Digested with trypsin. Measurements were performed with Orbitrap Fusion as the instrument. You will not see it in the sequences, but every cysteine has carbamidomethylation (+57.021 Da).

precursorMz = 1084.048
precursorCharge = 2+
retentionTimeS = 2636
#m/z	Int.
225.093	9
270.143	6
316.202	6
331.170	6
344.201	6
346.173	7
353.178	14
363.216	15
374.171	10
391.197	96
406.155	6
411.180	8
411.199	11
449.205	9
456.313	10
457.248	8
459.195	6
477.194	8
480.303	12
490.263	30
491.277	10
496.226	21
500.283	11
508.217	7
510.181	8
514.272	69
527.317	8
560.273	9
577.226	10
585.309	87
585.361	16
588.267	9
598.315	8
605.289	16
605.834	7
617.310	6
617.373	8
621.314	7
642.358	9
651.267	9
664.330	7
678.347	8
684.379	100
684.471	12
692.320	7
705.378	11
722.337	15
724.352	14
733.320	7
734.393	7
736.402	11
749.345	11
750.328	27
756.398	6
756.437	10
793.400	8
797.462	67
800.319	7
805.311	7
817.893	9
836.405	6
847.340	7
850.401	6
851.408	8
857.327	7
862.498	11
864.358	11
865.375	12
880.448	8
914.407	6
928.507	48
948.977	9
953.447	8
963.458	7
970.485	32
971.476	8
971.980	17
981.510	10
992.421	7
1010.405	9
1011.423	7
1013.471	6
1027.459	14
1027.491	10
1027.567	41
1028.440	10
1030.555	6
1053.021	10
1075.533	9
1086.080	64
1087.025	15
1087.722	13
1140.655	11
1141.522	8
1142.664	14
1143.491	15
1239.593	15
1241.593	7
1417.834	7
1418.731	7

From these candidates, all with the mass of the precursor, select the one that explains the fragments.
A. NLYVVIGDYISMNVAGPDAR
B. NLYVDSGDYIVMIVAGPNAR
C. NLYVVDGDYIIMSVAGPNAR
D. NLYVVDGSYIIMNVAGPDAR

Option B.

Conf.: 99%
Interpreted peaks: 684.379 is y7, 391.197 is b3, 585.309 is y6, 514.272 is y5, 797.462 is y8, 928.507 is y9, 1027.567 is y10, 970.485 is y18(2+), 490.263 is b4, 605.289 is b5, 1239.593 is b11, 749.345 is b7, 1140.655 is y11, 864.358 is b8, 374.171 is b3-NH3, 1075.533 is parent-NH3(2+), 588.267 is b5-NH3, 449.205 is GDYI internal, 1010.405 is b9-NH3, 457.248 is y4, 880.448 is y17-NH3(2+), 692.320 is b6, 664.330 is a6, 1418.731 is y13, 847.340 is b8-NH3, 344.201 is IVM internal